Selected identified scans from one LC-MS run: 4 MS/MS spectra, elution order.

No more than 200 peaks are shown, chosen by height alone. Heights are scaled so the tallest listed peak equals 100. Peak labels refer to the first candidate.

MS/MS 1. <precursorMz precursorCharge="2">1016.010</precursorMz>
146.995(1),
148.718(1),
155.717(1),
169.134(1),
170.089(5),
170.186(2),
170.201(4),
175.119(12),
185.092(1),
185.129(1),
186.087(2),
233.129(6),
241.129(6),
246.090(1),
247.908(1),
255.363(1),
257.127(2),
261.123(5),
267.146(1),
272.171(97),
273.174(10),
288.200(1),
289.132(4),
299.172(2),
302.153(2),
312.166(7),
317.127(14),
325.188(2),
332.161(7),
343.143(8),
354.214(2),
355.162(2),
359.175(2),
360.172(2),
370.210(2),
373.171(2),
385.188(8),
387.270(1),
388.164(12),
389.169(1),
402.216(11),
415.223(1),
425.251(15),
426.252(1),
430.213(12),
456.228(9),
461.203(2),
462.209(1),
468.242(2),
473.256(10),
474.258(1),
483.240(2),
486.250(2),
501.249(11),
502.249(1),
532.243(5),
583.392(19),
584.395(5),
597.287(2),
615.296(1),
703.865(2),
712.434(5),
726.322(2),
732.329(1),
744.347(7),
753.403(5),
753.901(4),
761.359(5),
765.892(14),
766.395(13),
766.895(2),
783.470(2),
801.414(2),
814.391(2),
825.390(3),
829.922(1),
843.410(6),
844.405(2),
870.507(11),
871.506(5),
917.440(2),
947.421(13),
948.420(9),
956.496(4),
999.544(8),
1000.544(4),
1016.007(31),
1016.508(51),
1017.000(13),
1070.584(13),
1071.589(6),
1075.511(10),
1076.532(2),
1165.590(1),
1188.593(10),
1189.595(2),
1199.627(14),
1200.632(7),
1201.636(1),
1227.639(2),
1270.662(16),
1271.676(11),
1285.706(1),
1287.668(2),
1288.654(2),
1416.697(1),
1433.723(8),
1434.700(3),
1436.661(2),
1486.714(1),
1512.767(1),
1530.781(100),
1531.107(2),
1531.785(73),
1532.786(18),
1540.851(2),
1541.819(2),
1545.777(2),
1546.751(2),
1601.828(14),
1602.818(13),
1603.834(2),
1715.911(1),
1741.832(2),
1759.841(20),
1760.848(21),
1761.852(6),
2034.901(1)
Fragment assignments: 175.12 y1, 272.17 y2, 761.36 y6, 947.42 y8, 1075.51 y9, 1188.59 y10, 1287.67 y11, 1416.70 y12, 1545.78 y13, 829.92 y14 2+, 373.17 b4, 486.25 b5, 615.30 b6, 744.35 b7, 843.41 b8, 956.50 b9, 1270.66 b12, 1759.84 b16, 355.16 b4-H2O, 468.24 b5-H2O, 597.29 b6-H2O, 726.32 b7-H2O, 825.39 b8-H2O, 814.39 b15-NH3 2+, 1741.83 b16-H2O, 1016.01 precursor 2+, 273.17 y2 13C, 948.42 y8 13C, 1016.51 precursor 2+ 13C, 1189.60 y10 13C, 1271.68 b12 13C, 1760.85 b16 13C, 1761.85 b16 13C2
Hits: {"AAETLEEVLKGESWTDPR": 0.90}
Formula: C88H139N23O32
Monoisotopic mass: 2029.9956 Da

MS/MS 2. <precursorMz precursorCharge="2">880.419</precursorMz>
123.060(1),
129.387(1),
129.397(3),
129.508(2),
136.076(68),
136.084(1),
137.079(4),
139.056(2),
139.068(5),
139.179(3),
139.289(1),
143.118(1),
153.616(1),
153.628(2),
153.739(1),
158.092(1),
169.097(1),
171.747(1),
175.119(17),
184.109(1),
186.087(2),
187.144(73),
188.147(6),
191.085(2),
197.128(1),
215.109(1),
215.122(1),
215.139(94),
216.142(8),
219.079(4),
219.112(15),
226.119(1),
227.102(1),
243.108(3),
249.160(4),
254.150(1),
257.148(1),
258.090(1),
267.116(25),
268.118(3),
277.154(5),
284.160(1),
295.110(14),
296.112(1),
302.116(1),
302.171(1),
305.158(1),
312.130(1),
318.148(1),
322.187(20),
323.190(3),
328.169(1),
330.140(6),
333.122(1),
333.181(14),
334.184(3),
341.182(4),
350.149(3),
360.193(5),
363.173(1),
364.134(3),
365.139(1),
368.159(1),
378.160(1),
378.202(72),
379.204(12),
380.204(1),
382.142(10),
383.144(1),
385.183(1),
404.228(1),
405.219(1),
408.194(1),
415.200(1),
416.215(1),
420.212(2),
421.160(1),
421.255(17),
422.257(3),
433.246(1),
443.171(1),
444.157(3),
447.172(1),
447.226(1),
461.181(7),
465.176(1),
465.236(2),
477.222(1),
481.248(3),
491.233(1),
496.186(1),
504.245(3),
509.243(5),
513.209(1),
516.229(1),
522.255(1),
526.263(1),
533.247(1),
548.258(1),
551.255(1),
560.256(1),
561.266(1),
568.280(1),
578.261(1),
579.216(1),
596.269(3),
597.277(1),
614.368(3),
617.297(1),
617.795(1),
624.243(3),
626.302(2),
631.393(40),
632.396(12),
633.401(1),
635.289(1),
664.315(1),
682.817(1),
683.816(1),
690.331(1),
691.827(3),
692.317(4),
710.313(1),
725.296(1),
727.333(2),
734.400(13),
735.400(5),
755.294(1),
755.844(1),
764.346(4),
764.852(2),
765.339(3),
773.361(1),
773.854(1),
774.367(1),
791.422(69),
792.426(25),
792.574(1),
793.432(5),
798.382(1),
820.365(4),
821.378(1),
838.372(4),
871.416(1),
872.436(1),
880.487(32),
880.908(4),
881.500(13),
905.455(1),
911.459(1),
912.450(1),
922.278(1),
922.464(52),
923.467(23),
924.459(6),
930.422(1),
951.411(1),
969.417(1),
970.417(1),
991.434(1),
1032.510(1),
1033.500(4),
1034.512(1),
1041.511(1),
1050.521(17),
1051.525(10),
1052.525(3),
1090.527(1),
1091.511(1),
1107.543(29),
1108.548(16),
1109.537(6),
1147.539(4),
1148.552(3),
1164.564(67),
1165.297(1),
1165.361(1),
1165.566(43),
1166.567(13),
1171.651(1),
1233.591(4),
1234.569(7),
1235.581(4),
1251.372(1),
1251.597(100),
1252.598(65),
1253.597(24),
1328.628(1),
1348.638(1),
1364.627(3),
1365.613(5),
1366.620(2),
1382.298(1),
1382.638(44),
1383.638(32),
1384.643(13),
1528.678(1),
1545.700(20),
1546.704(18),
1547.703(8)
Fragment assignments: 175.12 y1, 322.19 y2, 421.26 y3, 631.39 y5, 734.40 y6, 791.42 y7, 922.46 y8, 1050.52 y9, 1107.54 y10, 1164.56 y11, 1251.60 y12, 626.30 y12 2+, 1382.64 y13, 691.83 y13 2+, 1545.70 y14, 773.36 y14 2+, 215.14 b2, 378.20 b3, 509.24 b4, 596.27 b5, 710.31 b7, 838.37 b8, 969.42 b9, 158.09 y1-NH3, 305.16 y2-NH3, 404.23 y3-NH3, 614.37 y5-NH3, 1033.50 y9-NH3, 1147.54 y11-NH3, 1233.59 y12-H2O, 1234.57 y12-NH3, 617.30 y12-H2O 2+, 617.80 y12-NH3 2+, 1364.63 y13-H2O, 1365.61 y13-NH3, 682.82 y13-H2O 2+, 1528.68 y14-NH3, 764.35 y14-H2O 2+, 197.13 b2-H2O, 360.19 b3-H2O, 491.23 b4-H2O, 578.26 b5-H2O, 635.29 b6-H2O, 820.37 b8-H2O, 951.41 b9-H2O, 187.14 a2, 481.25 a4, 568.28 a5, 871.42 precursor-H2O 2+, 186.09 int. GQ, 191.09 int. MS-CO, 219.08 int. MS, 243.11 int. GGQ, 249.16 int. LY-CO, 258.09 int. GCP, 267.12 int. YM-CO, 277.15 int. LY, 295.11 int. YM, 330.14 int. SGGQ, 333.12 int. MSGG, 364.13 int. YMS-H2O, 382.14 int. YMS, 408.19 int. LYM, 136.08 Imm-Y, 137.08 Imm-Y 13C, 188.15 a2 13C, 216.14 b2 13C, 268.12 int. YM-CO 13C, 296.11 int. YM 13C, 323.19 y2 13C, 365.14 int. YMS-H2O 13C, 379.20 b3 13C, 380.20 b3 13C2, 383.14 int. YMS 13C, 422.26 y3 13C, 597.28 b5 13C, 632.40 y5 13C, 633.40 y5 13C2, 735.40 y6 13C, 764.85 y14-H2O 2+ 13C, 792.43 y7 13C, 793.43 y7 13C2, 923.47 y8 13C, 970.42 b9 13C, 1034.51 y9-NH3 13C, 1051.53 y9 13C, 1052.53 y9 13C2, 1108.55 y10 13C, 1148.55 y11-NH3 13C, 1165.57 y11 13C, 1166.57 y11 13C2, 1235.58 y12-NH3 13C, 1252.60 y12 13C, 1253.60 y12 13C2, 1366.62 y13-NH3 13C, 1383.64 y13 13C, 1384.64 y13 13C2, 1546.70 y14 13C, 1547.70 y14 13C2
Hits: {"TLYMSGGQMGCPIVFR": 0.90}

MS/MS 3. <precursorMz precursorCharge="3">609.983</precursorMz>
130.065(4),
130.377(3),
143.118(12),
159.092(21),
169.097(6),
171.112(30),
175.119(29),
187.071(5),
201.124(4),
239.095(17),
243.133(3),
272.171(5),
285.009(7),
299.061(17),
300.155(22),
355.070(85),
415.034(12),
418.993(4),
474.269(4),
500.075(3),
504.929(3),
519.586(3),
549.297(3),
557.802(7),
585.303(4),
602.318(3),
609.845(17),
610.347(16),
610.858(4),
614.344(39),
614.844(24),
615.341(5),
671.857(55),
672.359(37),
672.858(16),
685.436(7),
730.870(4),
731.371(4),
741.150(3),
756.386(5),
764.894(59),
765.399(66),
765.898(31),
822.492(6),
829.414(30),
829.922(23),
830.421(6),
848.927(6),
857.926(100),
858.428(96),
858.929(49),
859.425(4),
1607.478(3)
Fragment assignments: 175.12 y1, 474.27 y4, 602.32 y5, 557.80 y9 2+, 614.34 y10 2+, 671.86 y11 2+, 764.89 y12 2+, 829.41 y13 2+, 857.93 y14 2+, 171.11 b2, 300.16 b3, 549.30 b9 2+, 585.30 y5-NH3, 756.39 y12-NH3 2+, 848.93 y14-H2O 2+, 143.12 a2, 187.07 int. GE, 243.13 int. LE, 159.09 Imm-W, 614.84 y10 2+ 13C, 615.34 y10 2+ 13C2, 672.36 y11 2+ 13C, 672.86 y11 2+ 13C2, 765.40 y12 2+ 13C, 765.90 y12 2+ 13C2, 829.92 y13 2+ 13C, 830.42 y13 2+ 13C2, 858.43 y14 2+ 13C, 858.93 y14 2+ 13C2, 859.43 y14 2+ 13C3
Hits: {"LGEWDLNRLEQALDR": 0.99}
Formula: C79H126N24O26
Monoisotopic mass: 1826.9275 Da

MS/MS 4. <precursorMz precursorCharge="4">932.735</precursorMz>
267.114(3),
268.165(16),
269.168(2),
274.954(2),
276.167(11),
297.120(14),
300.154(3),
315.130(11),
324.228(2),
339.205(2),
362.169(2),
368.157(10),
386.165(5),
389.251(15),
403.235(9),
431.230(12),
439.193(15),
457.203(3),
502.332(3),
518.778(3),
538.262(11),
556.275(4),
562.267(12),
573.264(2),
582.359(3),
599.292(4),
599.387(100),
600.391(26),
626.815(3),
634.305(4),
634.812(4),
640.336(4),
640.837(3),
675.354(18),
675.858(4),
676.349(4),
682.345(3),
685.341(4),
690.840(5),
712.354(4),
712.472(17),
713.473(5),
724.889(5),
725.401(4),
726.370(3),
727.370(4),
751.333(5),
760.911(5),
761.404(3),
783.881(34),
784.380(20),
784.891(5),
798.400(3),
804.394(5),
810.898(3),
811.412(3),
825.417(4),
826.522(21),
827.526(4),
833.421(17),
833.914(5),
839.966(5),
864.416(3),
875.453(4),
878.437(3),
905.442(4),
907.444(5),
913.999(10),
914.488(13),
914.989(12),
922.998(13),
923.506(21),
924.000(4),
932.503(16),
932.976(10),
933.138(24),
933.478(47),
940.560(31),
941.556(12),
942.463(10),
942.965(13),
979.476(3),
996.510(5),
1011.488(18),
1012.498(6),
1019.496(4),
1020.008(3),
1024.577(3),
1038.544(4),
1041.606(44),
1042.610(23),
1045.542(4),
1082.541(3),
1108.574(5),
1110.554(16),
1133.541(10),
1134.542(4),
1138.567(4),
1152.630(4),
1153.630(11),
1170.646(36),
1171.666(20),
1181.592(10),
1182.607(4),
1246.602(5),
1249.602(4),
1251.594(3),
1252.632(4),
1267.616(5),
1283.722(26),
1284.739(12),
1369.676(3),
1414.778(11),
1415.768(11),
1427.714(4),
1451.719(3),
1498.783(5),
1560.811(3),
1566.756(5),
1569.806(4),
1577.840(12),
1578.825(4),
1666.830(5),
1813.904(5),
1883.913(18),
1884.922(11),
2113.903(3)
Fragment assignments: 276.17 y2, 389.25 y3, 502.33 y4, 599.39 y5, 712.47 y6, 826.52 y7, 940.56 y8, 1041.61 y9, 1170.65 y10, 1283.72 y11, 1414.78 y12, 1577.84 y13, 923.00 y16 2+, 315.13 b3, 386.17 b4, 457.20 b5, 556.28 b6, 1082.54 b10, 1267.62 b12, 634.31 b12 2+, 690.84 b13 2+, 1451.72 b14, 726.37 b14 2+, 1566.76 b15, 783.88 b15 2+, 833.42 b16 2+, 1883.91 b18, 942.46 b18 2+, 1019.50 b20 2+, 582.36 y5-NH3, 1024.58 y9-NH3, 1152.63 y10-H2O, 1153.63 y10-NH3, 1560.81 y13-NH3, 914.00 y16-H2O 2+, 914.49 y16-NH3 2+, 297.12 b3-H2O, 368.16 b4-H2O, 439.19 b5-H2O, 538.26 b6-H2O, 685.34 b7-H2O, 798.40 b8-H2O, 1249.60 b12-H2O, 682.35 b13-NH3 2+, 268.17 int. PGL, 300.15 int. LAD, 324.23 int. LPI, 339.21 int. APGL, 362.17 int. DVF, 431.23 int. PGLY, 562.27 int. PGLYM, 675.35 int. PGLYML, 269.17 int. PGL 13C, 600.39 y5 13C, 634.81 b12 2+ 13C, 713.47 y6 13C, 784.38 b15 2+ 13C, 827.53 y7 13C, 914.99 y16-NH3 2+ 13C, 923.51 y16 2+ 13C, 924.00 y16 2+ 13C2, 941.56 y8 13C, 942.97 b18 2+ 13C, 1042.61 y9 13C, 1884.92 b18 13C
Hits: {"EGQAAVFIHEGQLADVFAPGLYMLETNNLPILTR": 0.99}
Formula: C169H263N43O50S
Monoisotopic mass: 3726.9080 Da

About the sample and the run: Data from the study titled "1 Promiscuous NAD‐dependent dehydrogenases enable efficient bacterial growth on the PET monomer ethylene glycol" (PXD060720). Taxonomy: Paracoccus denitrificans SD1. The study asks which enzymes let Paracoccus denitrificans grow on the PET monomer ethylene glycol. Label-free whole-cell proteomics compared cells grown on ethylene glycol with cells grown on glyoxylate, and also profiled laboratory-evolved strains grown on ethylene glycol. Conditions of this sample: material: cells. Digestion protease: trypsin. Fragmentation: HCD; instrument: Orbitrap Exploris 480.